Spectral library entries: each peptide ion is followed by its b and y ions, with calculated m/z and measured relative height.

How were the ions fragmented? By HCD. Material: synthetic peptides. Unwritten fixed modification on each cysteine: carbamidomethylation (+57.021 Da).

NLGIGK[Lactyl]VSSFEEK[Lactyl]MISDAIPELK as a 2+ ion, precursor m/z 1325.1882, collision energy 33
147.113 12 y1
228.134 30 b2
260.197 24 y2
285.156 24 b3
486.292 100 y4
599.376 11 y5
655.377 7 b6
872.472 12 y8
1895.931 7 y16

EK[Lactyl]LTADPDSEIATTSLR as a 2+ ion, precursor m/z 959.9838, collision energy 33
175.119 21 y1
288.203 3 y2
330.166 34 b2
375.235 2 y3
443.250 11 b3
476.283 3 y4
577.330 4 y5
648.367 8 y6
761.452 9 y7
795.404 5 y15^2+
890.494 3 y8
977.526 16 y9
1092.553 4 y10
1189.606 100 y11
1304.633 19 y12
1375.670 13 y13
1476.718 21 y14
1589.802 10 y15

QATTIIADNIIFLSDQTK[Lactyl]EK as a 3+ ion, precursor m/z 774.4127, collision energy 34
147.113 25 y1
200.103 17 b2
276.155 9 y2
301.151 4 b3
402.198 5 b4
476.271 28 y3
515.282 16 b5
577.319 22 y4
628.366 17 b6
705.378 22 y5
814.430 19 b8
820.405 39 y6
907.437 100 y7
928.473 40 b9
1020.521 59 y8
1023.541 22 b18^2+
1041.557 23 b10
1167.589 100 y9
1280.673 32 y10

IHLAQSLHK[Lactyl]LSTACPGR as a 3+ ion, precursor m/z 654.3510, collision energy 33
175.119 33 y1
251.150 100 b2
329.193 18 y3
364.234 31 b3
450.756 7 b8^2+
550.814 17 b9^2+
650.362 22 b6
763.446 6 b7

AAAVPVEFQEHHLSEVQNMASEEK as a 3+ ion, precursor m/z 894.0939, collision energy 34
143.081 36 b2
147.113 5 y1
214.119 100 b3
276.155 7 y2
313.187 9 b4
405.198 2 y3
492.230 16 y4
563.267 11 y5
694.308 5 y6
751.351 2 y13^2+
808.351 10 y7
819.881 3 y14^2+
884.402 2 y15^2+
936.409 8 y8
948.431 1 y16^2+
1021.965 8 y17^2+
1035.478 6 y9
1086.487 12 y18^2+
1136.021 5 y19^2+
1164.520 4 y10
1184.547 60 y20^2+
1251.552 17 y11
1364.636 10 y12
1501.695 10 y13
1638.754 6 y14
1767.797 3 y15

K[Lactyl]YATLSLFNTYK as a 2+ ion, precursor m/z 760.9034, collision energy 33
147.113 22 y1
310.176 12 y2
364.187 49 b2
411.224 16 y3
435.224 66 b3
493.271 3 y8^2+
525.267 31 y4
536.271 10 b4
649.356 4 b5
672.335 34 y5
785.419 18 y6
872.451 61 y7
985.535 35 y8
1086.583 45 y9
1157.620 100 y10
1320.683 24 y11

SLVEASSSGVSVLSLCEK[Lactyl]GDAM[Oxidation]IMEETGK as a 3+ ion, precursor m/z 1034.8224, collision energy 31
201.123 38 b2
204.134 18 y2
300.192 30 b3
305.182 38 y3
429.234 45 b4
434.225 40 y4
563.267 100 y5
694.308 50 y6
699.318 15 y12^2+
807.392 54 y7
917.457 57 b10
954.427 40 y8
1004.490 29 b11
1025.464 30 y9
1140.491 13 y10
1197.513 80 y11
1451.672 19 y27^2+

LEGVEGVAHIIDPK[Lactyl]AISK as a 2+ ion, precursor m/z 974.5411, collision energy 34
147.113 15 y1
234.145 39 y2
243.134 19 b2
300.155 19 b3
347.229 16 y3
399.224 6 b4
418.266 16 y4
528.266 4 b5
684.356 4 b7
715.435 100 y6
755.393 7 b8
765.912 4 b14^2+
775.433 4 y14^2+
801.430 7 b15^2+
830.462 18 y7
853.478 9 y16^2+
892.452 26 b9
917.999 4 y17^2+
943.546 17 y8
1005.536 20 b10
1056.630 17 y9
1118.620 19 b11
1193.689 22 y10
1233.647 55 b12
1264.726 24 y11
1420.816 9 y13
1530.816 5 b14
1549.858 7 y14
1601.853 13 b15
1714.937 5 b16

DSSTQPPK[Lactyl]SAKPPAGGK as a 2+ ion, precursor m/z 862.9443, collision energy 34
147.113 11 y1
203.066 14 b2
204.134 6 y2
261.156 10 y3
290.098 8 b3
391.146 5 b4
429.246 11 y5
526.298 100 y6
555.319 20 y11^2+
603.846 99 y12^2+
654.393 12 y7
697.352 6 b13^2+
725.430 6 y8
812.462 14 y9
1109.631 22 y11
1206.684 83 y12
1393.696 6 b13

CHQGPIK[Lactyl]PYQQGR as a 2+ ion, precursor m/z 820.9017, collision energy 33
175.119 9 y1
232.140 4 y2
360.199 6 y3
483.177 44 b4
488.258 6 y4
651.321 3 y5
740.886 6 y12^2+
748.374 77 y6
948.490 23 y7
1158.627 44 y9
1215.648 100 y10
1343.707 56 y11

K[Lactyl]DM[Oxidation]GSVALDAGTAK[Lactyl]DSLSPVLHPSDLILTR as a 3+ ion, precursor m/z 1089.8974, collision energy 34
175.119 69 y1
316.150 33 b2
389.251 15 y3
615.419 35 y5
724.417 17 y13^2+
914.531 100 y8
1051.589 54 y9
1281.692 26 y24^2+
1360.795 56 y12
1447.827 39 y13

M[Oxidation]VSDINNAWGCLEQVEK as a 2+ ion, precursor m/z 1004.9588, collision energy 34
147.113 94 y1
247.111 100 b2
276.155 47 y2
449.170 37 b4
632.325 27 y5
745.409 29 y6

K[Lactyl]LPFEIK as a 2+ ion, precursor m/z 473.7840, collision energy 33
147.113 15 y1
260.197 21 y2
314.207 11 b2
317.184 7 y5^2+
389.239 11 y3
536.308 11 y4
633.361 100 y5
687.371 2 b5
746.445 5 y6